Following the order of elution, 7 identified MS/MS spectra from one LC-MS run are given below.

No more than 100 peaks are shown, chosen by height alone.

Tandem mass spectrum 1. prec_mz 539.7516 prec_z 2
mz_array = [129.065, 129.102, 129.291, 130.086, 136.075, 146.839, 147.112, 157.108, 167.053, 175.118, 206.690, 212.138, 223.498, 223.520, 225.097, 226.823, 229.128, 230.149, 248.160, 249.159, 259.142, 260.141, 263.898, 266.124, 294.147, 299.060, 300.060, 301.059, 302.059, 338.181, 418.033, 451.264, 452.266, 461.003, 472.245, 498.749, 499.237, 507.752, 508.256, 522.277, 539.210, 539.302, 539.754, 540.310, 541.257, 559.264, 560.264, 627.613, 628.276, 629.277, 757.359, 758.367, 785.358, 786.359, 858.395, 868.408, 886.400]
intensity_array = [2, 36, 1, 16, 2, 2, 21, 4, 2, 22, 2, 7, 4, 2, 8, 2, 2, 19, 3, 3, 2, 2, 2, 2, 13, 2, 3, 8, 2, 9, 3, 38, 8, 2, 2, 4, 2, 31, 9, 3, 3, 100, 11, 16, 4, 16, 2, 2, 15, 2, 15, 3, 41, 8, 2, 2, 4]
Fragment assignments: y1 (147.112) | y2 (294.147) | b5 (559.264) | b7 (785.358) | y1-H2O (129.102) | y1-NH3 (130.086) | y2-CH4SO (230.149) | p-CH4SO²⁺ (507.752) | p²⁺ (539.754) | p-CH4SO²⁺ 13C (508.256) | b5 13C (560.264) | b7 13C (786.359)
ID: RPMSSPEM[Oxidation]K (confidence 90%)
Mods: oxidation on M8
Molecular formula: C43H75N13O15S2
Theoretical neutral mass: 1077.4947 Da
Matched intensity: 40%
Protein: Host cell factor 1 (Hcfc1, Q61191)
Protein's organism: Mus musculus

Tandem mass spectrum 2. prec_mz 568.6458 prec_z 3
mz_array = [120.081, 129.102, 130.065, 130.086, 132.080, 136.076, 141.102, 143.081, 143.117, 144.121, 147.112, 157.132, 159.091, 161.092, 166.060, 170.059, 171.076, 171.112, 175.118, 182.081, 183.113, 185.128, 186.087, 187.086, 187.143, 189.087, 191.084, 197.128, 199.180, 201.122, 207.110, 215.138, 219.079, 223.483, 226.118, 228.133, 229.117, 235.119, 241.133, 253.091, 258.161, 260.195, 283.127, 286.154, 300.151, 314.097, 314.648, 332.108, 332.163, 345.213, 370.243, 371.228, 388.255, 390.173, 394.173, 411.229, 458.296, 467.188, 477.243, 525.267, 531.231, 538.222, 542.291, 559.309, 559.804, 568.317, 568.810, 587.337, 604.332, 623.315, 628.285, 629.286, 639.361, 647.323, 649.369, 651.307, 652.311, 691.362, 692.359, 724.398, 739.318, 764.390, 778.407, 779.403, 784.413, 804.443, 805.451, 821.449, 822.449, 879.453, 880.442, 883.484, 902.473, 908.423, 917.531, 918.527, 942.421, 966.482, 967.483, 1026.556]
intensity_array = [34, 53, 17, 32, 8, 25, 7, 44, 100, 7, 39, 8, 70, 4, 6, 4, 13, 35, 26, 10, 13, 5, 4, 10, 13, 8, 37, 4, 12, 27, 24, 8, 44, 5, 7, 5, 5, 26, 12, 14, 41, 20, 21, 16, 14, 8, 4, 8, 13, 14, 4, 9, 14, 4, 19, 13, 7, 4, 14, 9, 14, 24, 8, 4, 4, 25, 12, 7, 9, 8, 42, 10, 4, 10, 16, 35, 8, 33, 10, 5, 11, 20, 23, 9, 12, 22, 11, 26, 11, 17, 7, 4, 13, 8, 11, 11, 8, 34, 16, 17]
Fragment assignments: y1 (147.112) | y3 (345.213) | y4 (458.296) | y5 (587.337) | y6 (724.398) | y7 (821.449) | y7²⁺ (411.229) | b5 (542.291) | b7 (784.413) | b8 (883.484) | b10²⁺ (559.309) | y1-H2O (129.102) | y1-NH3 (130.086) | b2-H2O (226.118) | b5-NH3 (525.267) | y7 13C (822.449)
ID: KDLANLEVPHELPTK (confidence 90%)
Mods: none
Molecular formula: C76H126N20O24
Theoretical neutral mass: 1702.9254 Da
Matched intensity: 15%
Protein: Transcriptional repressor p66-beta (Gatad2b, Q8VHR5)
Protein's organism: Mus musculus

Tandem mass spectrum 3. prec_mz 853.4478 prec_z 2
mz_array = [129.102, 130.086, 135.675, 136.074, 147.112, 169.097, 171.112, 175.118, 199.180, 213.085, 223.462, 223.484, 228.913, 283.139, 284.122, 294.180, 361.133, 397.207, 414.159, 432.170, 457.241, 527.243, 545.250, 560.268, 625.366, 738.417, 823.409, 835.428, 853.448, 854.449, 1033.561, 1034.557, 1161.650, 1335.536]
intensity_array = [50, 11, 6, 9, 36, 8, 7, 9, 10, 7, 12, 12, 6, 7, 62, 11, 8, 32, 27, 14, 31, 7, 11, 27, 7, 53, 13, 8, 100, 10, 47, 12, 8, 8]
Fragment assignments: y1 (147.112) | y7 (823.409) | y9 (1033.561) | y10 (1161.650) | b4 (361.133) | b5 (432.170) | b6 (545.250) | y1-H2O (129.102) | y1-NH3 (130.086) | b5-H2O (414.159) | b6-H2O (527.243) | p²⁺ (853.448) | Imm-Y (136.074) | y9 13C (1034.557)
ID: GSDTAIKPLPSYESLK (confidence 90%)
Mods: none
Molecular formula: C76H124N18O26
Theoretical neutral mass: 1704.8934 Da
Matched intensity: 51%
Protein: Putative RNA polymerase II subunit B1 CTD phosphatase Rpap2 (Rpap2, Q8VC34)
Protein's organism: Mus musculus

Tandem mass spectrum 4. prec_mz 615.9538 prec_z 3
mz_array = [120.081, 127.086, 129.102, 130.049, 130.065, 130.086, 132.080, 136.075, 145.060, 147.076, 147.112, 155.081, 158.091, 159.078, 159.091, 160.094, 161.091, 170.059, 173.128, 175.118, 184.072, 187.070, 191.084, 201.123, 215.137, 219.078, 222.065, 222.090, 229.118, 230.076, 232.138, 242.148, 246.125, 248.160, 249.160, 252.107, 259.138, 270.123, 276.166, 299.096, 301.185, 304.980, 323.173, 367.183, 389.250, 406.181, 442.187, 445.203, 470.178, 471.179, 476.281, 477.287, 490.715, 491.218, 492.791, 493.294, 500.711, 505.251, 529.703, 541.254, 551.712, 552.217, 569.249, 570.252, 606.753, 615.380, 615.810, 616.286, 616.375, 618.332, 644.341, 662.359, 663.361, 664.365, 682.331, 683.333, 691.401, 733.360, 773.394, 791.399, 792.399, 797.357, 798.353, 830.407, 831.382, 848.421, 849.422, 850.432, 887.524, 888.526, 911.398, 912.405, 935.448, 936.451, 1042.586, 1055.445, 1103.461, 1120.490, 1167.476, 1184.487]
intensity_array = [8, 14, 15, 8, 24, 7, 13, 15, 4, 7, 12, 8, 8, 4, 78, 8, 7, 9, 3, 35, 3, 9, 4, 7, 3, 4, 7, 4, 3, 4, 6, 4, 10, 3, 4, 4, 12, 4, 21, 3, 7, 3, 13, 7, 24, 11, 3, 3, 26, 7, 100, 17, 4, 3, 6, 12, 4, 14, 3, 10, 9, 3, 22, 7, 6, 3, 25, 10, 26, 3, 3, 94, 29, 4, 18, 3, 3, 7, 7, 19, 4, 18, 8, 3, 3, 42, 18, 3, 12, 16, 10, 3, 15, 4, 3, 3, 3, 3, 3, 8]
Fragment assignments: y1 (175.118) | y2 (276.166) | y3 (389.250) | y4 (476.281) | y5 (662.359) | y6 (791.399) | y7 (848.421) | y8 (935.448) | y13³⁺ (505.251) | b2 (219.078) | b4 (470.178) | b5 (569.249) | b6 (682.331) | b7 (797.357) | b8 (911.398) | b10 (1055.445) | b11 (1184.487) | y1-NH3 (158.091) | y2-NH3 (259.138) | y5-H2O (644.341) | y5-NH3²⁺ (323.173) | y6-H2O (773.394) | y7-H2O (830.407) | b2-CH4SO (155.081) | b4-CH4SO (406.181) | b6-CH4SO (618.332) | b7-CH4SO (733.360) | b9-H2O²⁺ (490.715) | b11-CH4SO (1120.490) | b11-NH3 (1167.476) | a2 (191.084) | a4 (442.187) | a5 (541.254) | int. SG (145.060) | int. SL-CO (173.128) | int. GE (187.070) | int. SL (201.123) | int. LT (215.137) | int. LD (229.118) | int. DN (230.076) | int. NH (252.107) | Imm-W (159.091) | Imm-W 13C (160.094) | b4 13C (471.179) | y4 13C (477.287) | b9-H2O²⁺ 13C (491.218) | b5 13C (570.252) | y5 13C (663.361) | y5 13C2 (664.365) | b6 13C (683.333) | y6 13C (792.399) | b7 13C (798.353) | y7 13C (849.422) | y7 13C2 (850.432) | b8 13C (912.405) | y8 13C (936.451)
ID: M[Oxidation]ANHVLDNSGEWSLTR (confidence 99%)
Mods: oxidation on M1
Molecular formula: C77H120N24O27S
Theoretical neutral mass: 1844.8475 Da
Matched intensity: 69%
Protein: Dephospho-CoA kinase domain-containing protein (Dcakd, Q8BHC4)
Protein's organism: Mus musculus

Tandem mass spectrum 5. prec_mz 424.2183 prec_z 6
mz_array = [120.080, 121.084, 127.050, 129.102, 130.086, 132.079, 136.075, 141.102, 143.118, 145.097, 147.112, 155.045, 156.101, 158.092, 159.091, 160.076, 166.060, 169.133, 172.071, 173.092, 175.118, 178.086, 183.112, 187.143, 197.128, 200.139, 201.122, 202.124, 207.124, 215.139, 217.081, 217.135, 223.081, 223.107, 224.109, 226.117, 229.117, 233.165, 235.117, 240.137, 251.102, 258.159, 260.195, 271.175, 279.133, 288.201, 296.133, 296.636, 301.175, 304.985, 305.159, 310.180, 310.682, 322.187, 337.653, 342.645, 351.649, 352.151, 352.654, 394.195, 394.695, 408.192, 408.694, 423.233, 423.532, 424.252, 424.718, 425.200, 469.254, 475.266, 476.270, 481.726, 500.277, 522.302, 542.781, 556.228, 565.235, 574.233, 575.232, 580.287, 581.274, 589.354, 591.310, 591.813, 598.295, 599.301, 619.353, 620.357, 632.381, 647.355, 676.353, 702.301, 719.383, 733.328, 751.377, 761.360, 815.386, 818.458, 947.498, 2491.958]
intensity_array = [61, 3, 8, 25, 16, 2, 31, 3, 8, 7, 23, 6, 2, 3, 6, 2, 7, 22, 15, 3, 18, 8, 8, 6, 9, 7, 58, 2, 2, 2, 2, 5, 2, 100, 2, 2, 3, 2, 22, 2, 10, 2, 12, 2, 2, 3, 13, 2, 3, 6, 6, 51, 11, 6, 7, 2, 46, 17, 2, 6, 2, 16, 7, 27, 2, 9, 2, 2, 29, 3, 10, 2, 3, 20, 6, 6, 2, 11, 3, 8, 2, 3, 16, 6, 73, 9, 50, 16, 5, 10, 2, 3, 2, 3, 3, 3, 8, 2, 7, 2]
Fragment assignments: y1 (147.112) | y2 (260.195) | y4 (476.270) | y6 (719.383) | y7 (818.458) | y8 (947.498) | y9²⁺ (542.781) | y10²⁺ (591.310) | b2 (235.117) | b5 (574.233) | b6 (702.301) | b6²⁺ (351.649) | b7 (815.386) | b7²⁺ (408.192) | b8²⁺ (481.726) | y1-H2O (129.102) | y1-NH3 (130.086) | b5-H2O (556.228) | b6-H2O²⁺ (342.645) | a2 (207.124) | int. PDSHQ (565.235) | Imm-F (120.080) | Imm-F 13C (121.084) | b6²⁺ 13C (352.151) | b6²⁺ 13C2 (352.654) | b7²⁺ 13C (408.694) | b5 13C (575.232) | y10²⁺ 13C (591.813)
ID: HPDSHQLFIGNLPHEVDKSELK (confidence 99%)
Mods: none
Molecular formula: C113H174N32O35
Theoretical neutral mass: 2539.2819 Da
Matched intensity: 30%
Protein: Ras GTPase-activating protein-binding protein 1 (G3bp1, P97855)
Protein's organism: Mus musculus

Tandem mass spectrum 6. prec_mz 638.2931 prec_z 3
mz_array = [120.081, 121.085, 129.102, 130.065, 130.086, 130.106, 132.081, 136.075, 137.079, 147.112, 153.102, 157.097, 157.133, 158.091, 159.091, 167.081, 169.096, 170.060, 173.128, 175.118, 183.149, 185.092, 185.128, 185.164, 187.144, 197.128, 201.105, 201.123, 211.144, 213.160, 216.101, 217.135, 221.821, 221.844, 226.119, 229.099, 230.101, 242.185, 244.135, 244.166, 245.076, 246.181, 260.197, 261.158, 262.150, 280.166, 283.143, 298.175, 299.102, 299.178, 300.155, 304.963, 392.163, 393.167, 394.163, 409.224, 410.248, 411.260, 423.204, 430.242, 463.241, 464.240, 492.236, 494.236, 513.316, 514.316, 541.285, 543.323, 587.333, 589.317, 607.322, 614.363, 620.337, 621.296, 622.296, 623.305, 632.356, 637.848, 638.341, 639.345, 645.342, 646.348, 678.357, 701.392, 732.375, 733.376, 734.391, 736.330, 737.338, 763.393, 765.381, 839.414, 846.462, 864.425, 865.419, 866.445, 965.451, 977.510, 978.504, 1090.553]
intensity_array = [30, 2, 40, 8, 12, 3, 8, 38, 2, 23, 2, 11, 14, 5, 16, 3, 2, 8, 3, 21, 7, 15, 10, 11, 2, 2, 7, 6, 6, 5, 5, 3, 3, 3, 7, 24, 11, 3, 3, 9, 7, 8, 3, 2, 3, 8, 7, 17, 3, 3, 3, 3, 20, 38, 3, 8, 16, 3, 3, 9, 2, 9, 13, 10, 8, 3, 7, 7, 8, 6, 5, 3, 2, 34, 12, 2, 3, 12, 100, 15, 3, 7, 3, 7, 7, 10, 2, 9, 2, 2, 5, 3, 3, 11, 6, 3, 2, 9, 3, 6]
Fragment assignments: y1 (175.118) | y3 (423.204) | y4 (494.236) | y5 (607.322) | y6 (678.357) | y7 (765.381) | y8 (866.445) | y1-NH3 (158.091) | y4-CH4SO (430.242) | y5-CH4SO (543.323) | y5-H2O (589.317) | y6-CH4SO (614.363) | y7-CH4SO (701.392) | Imm-W (159.091)
ID: WEDVKEEMTSALATM[Oxidation]R (confidence 90%)
Mods: oxidation on M15
Molecular formula: C80H129N21O29S2
Theoretical neutral mass: 1911.8706 Da
Matched intensity: 11%
Protein: MAP kinase-activated protein kinase 2 (Mapkapk2, P49138)
Protein's organism: Mus musculus

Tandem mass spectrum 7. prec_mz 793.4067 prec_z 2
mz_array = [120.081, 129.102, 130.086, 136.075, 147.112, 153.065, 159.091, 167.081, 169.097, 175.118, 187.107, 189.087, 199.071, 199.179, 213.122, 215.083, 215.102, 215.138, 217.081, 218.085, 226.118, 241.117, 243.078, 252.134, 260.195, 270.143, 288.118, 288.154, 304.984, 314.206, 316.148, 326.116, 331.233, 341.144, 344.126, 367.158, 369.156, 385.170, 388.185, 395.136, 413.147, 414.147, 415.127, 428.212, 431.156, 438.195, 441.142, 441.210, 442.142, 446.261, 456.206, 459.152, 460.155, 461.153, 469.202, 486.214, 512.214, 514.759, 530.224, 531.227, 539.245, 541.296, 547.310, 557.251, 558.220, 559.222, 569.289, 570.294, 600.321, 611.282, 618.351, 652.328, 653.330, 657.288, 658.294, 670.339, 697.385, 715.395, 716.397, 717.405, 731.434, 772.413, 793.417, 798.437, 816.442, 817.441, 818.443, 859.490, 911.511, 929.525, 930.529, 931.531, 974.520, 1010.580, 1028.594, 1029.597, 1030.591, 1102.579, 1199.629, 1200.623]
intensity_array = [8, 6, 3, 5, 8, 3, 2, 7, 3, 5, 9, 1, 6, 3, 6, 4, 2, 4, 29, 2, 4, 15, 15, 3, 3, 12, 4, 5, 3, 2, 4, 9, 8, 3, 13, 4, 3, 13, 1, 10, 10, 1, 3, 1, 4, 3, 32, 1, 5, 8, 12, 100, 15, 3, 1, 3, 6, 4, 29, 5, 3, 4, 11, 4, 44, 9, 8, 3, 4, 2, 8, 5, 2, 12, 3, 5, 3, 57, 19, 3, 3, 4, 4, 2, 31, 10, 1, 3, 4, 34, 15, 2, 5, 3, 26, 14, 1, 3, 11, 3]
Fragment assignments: y1 (147.112) | y2 (260.195) | y3 (331.233) | y4 (446.261) | y5 (547.310) | y7 (715.395) | y8 (816.442) | y9 (929.525) | y10 (1028.594) | b2 (243.078) | b3 (344.126) | b4 (459.152) | b5 (558.220) | b6 (657.288) | y1-H2O (129.102) | y1-NH3 (130.086) | y3-NH3 (314.206) | y7-H2O (697.385) | y8-H2O (798.437) | y9-H2O (911.511) | y10-H2O (1010.580) | b3-H2O (326.116) | b4-H2O (441.142) | a2 (215.083) | a4 (431.156) | a5 (530.224) | int. PA (169.097) | int. DV-CO (187.107) | int. TD-CO (189.087) | int. TD-H2O (199.071) | int. DV (215.102) | int. LT (215.138) | int. TD (217.081) | int. TPA-H2O (252.134) | int. TPA (270.143) | int. ATD (288.118) | int. TDV (316.148) | int. PATD (385.170) | int. PATDA (456.206) | int. PATDAL (569.289) | int. TD 13C (218.085) | b4-H2O 13C (442.142) | b4 13C (460.155) | b4 13C2 (461.153) | a5 13C (531.227) | b5 13C (559.222) | int. PATDAL 13C (570.294) | b6 13C (658.294) | y7 13C (716.397) | y7 13C2 (717.405) | y8 13C (817.441) | y8 13C2 (818.443) | y9 13C (930.529) | y9 13C2 (931.531) | y10 13C (1029.597) | y10 13C2 (1030.591)
ID: [Gln->pyro-Glu]-QMTDVVLTPATDALK (confidence 99%)
Mods: cyclisation to pyroglutamate on the N-terminus
Molecular formula: C69H116N16O24S
Theoretical neutral mass: 1584.8069 Da
Matched intensity: 78%
Protein: Nuclear pore complex protein Nup93 (Nup93, Q8BJ71)
Protein's organism: Mus musculus

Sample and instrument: Organism: Mus musculus. Sample details: material: male germ cells; fraction: fraction 2. The digestion used trypsin. The fragmentation method was HCD, and the measurements were made on Q Exactive HF.